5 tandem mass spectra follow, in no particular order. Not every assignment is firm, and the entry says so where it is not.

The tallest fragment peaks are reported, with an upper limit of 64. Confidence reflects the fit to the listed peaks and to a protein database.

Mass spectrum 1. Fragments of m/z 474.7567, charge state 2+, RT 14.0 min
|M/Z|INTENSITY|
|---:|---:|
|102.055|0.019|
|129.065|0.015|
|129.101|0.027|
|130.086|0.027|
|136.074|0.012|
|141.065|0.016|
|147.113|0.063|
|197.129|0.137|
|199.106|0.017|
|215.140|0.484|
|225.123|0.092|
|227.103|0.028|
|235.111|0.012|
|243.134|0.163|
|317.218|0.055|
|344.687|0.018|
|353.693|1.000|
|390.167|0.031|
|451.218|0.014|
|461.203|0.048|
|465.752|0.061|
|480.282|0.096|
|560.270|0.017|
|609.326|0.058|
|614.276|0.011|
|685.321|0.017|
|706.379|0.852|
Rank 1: ELPEYAVK (confidence 0.99)
Formula: C44H69N9O14
Protein: Vitamin D-binding protein (GC, Q3MHN5)
Precursor neutral mass: 947.499 Da
Order not shown by the fragments: E1-L2, A6-V7
Fragment annotation: 102.055 = a1, 129.101 = y1-H2O, 130.086 = y1-NH3, 136.074 = imm Y, 147.113 = y1, 199.106 = PE-CO internal, 215.140 = a2, 225.123 = b2-H2O, 227.103 = PE internal, 243.134 = b2, 317.218 = y3, 344.687 = y6-H2O++, 353.693 = y6++, 390.167 = PEY internal, 451.218 = b4-H2O, 461.203 = PEYA internal, 465.752 = p-H2O++, 480.282 = y4, 560.270 = PEYAV internal, 609.326 = y5, 614.276 = b5-H2O, 685.321 = b6-H2O, 706.379 = y6

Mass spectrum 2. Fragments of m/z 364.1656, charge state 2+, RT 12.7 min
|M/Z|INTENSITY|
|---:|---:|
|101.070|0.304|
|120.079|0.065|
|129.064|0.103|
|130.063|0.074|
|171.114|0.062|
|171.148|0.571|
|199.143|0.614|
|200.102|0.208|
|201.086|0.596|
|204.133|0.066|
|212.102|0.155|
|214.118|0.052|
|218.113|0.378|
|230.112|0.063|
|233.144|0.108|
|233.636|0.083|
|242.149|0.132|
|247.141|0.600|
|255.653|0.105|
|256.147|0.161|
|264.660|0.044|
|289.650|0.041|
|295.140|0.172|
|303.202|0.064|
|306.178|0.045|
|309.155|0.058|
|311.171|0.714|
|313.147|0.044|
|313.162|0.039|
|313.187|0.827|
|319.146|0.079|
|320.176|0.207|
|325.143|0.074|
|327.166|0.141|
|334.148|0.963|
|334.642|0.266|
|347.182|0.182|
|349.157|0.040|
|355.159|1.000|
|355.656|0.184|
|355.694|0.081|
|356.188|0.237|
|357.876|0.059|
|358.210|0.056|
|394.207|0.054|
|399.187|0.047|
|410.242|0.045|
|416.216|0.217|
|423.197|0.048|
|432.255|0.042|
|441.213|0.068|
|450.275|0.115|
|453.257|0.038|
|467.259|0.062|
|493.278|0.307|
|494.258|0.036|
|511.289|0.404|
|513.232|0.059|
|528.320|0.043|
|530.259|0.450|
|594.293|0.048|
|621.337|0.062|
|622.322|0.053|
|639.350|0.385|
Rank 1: no peptide assigned
Precursor neutral mass: 726.317 Da
Several fragments fit a peptide of similar m/z: VVNPTQA, charge 2, m/z 364.70; its peaks: 199.143 = b2, 218.113 = y2, 313.187 = b3, 410.242 = b4, 416.216 = y4, 511.289 = b5, 530.259 = y5, 639.350 = b6

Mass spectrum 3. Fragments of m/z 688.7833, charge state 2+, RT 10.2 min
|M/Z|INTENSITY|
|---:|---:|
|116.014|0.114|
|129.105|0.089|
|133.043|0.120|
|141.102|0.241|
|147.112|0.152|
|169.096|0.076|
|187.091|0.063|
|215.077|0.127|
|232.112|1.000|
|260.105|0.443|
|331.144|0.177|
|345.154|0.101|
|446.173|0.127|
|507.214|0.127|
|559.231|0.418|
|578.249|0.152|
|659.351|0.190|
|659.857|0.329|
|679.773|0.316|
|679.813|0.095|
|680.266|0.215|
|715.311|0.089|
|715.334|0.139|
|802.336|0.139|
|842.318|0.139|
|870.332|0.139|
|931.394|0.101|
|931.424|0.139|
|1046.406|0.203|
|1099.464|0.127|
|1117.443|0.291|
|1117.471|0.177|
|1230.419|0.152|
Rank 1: none found
Precursor neutral mass: 1375.552 Da

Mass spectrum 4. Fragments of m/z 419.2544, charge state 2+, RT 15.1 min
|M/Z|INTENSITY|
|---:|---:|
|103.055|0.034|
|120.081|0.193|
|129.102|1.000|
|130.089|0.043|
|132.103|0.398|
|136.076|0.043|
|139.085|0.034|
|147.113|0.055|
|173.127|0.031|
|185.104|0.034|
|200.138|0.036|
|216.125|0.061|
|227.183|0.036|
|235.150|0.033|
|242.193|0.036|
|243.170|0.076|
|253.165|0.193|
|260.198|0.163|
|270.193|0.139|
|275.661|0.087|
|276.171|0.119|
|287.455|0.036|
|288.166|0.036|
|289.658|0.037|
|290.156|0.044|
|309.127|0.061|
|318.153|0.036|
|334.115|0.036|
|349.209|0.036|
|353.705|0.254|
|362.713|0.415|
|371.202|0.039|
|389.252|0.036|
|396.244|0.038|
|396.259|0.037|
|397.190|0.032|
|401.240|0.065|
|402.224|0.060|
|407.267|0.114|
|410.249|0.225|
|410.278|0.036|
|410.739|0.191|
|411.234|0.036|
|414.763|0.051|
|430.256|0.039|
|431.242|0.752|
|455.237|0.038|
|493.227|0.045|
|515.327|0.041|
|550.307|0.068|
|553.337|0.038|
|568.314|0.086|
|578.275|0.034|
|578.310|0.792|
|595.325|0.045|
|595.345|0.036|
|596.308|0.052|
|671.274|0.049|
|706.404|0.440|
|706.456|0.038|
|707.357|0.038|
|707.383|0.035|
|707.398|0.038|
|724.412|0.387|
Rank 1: not identified
Precursor neutral mass: 836.494 Da

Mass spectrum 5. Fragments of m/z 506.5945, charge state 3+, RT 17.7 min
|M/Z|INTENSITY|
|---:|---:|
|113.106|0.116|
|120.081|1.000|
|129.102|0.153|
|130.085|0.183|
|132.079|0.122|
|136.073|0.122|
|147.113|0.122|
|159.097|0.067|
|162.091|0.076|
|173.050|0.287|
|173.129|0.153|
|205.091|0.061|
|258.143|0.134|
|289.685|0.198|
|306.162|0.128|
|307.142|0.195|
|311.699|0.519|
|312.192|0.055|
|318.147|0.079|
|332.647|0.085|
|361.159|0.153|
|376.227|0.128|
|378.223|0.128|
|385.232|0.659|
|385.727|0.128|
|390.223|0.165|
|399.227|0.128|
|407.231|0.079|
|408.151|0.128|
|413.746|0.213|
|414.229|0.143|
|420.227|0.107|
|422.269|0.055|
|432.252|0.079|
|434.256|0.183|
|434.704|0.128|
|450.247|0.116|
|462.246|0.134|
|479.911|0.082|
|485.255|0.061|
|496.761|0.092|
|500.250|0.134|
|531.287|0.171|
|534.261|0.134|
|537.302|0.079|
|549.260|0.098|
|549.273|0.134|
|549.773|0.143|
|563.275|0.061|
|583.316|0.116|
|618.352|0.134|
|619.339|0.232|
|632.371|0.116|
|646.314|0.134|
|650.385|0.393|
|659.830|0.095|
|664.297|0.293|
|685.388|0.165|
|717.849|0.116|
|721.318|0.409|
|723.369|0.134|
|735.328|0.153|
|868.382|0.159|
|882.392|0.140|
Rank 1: unknown
Precursor neutral mass: 1516.762 Da

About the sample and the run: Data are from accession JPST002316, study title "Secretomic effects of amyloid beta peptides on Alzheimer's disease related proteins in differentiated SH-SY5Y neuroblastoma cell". Sample source (organism): Homo sapiens. Proteins were cut into peptides with trypsin. The peptide ions were fragmented by HCD.